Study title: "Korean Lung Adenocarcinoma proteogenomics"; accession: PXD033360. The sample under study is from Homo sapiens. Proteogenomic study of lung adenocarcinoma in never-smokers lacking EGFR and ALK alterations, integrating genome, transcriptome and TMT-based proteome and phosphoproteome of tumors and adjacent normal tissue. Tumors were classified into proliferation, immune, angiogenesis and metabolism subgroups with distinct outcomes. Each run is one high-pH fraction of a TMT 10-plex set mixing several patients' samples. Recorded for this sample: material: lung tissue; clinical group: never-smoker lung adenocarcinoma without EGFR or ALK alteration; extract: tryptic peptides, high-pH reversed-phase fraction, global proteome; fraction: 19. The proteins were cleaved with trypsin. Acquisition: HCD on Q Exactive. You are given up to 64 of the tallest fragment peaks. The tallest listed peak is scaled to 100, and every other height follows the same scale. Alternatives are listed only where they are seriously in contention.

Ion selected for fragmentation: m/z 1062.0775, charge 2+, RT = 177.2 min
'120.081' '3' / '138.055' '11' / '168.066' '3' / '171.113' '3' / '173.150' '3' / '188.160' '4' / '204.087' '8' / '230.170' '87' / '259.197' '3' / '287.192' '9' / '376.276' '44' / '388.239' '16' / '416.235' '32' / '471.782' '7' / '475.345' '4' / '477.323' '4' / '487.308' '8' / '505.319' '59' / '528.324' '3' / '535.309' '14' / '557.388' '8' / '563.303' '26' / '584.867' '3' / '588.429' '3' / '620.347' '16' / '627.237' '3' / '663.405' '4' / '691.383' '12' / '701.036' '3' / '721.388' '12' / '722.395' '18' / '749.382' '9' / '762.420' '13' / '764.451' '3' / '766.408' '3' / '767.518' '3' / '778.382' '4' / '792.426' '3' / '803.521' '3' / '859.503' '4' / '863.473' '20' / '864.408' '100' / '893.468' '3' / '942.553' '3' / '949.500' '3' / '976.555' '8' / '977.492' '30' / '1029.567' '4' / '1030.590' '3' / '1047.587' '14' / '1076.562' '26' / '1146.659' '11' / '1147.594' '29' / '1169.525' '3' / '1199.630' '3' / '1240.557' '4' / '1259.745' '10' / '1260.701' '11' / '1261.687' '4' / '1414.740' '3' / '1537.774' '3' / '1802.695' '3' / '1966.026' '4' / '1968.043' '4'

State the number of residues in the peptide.
A total of 15 residues.

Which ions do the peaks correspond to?
- y_1 +K(+229.16), 376.276
- y_2 +E, 505.319
- y_3 +D, 620.347
- y_4 +A, 691.383
- y_5 +A, 762.420
- y_6 +T, 863.473
- y_7 +I, 976.555
- y_8 +A, 1047.587
- y_9 +V, 1146.659
- y_10 +I, 1259.745
- b_1 +(+229.16)-G, 287.192
- b_2 +E, 416.235
- b_3 +F, 563.303
- b_4 +W, 749.382
- b_5 +D, 864.408
- b_6 +I, 977.492
- b_7 +V, 1076.562
- b_8 +A, 1147.594
- y_2-H2O, 487.308
- a_1, 259.197
- a_2, 388.239
- a_3, 535.309
- a_4, 721.388
- a_6, 949.500
- internal VA, 171.113
- imm(F), 120.081
- whole tag, 230.170

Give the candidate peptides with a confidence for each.
1. (+229.16)-GEFWDIVAITAADEK(+229.16), probability 99%

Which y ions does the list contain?
y1, y2, y3, y4, y5, y6, y7, y8, y9 and y10.

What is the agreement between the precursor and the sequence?
By calculation the m/z is 1062.0749, which means an error of +2.5 ppm.

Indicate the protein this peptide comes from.
Fucose-1-phosphate guanylyltransferase (FPGT, O14772), residues 47 to 61 (not unique: other genes encoding it, 1).

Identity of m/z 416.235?
Ion b_2 is the peak at m/z 416.235: the first 2 residues (GE), charge 1+.